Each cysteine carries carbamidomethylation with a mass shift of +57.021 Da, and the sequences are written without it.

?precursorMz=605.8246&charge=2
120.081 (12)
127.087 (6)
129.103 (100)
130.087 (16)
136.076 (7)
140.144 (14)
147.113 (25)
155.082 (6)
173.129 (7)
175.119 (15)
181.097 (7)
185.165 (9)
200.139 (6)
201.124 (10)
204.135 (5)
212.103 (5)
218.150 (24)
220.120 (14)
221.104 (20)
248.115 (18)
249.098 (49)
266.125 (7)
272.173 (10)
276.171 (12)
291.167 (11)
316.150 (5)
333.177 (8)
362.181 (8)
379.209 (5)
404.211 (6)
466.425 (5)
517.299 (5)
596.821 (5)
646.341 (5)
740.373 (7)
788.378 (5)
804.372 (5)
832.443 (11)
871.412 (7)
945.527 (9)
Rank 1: QHLSVELADAK
Certainty: 0.99
Next best: -
Modified residues: none
Calculated monoisotopic mass: 1209.6354 Da
Protein match: Girdin (CCDC88A, Q3V6T2)
Taxon: Homo sapiens
Precursor neutral mass: 1209.635 Da
Explained peaks: [(147.113, "y1"), (218.150, "y2"), (333.177, "y3"), (404.211, "y4"), (517.299, "y5"), (646.341, "y6"), (832.443, "y8"), (945.527, "y9"), (266.125, "b2"), (379.209, "b3"), (129.103, "y1-H2O"), (130.087, "y1-NH3"), (200.139, "y2-H2O"), (201.124, "y2-NH3"), (316.150, "y3-NH3"), (248.115, "b2-H2O"), (249.098, "b2-NH3"), (362.181, "b3-NH3"), (596.821, "parent-H2O^2")]

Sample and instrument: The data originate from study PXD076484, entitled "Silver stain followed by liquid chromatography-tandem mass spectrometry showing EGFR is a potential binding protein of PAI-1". The sample was taken from Homo sapiens. Sample details: strain: Panc-1; material: pancreatic ductal adenocarcinoma cells; treatment: pull-down with bait Flag-PAI-1; extract: anti-Flag immunoprecipitate. Enzyme used for proteolysis: trypsin. Fragmentation was carried out by HCD, with Q Exactive Plus as the instrument.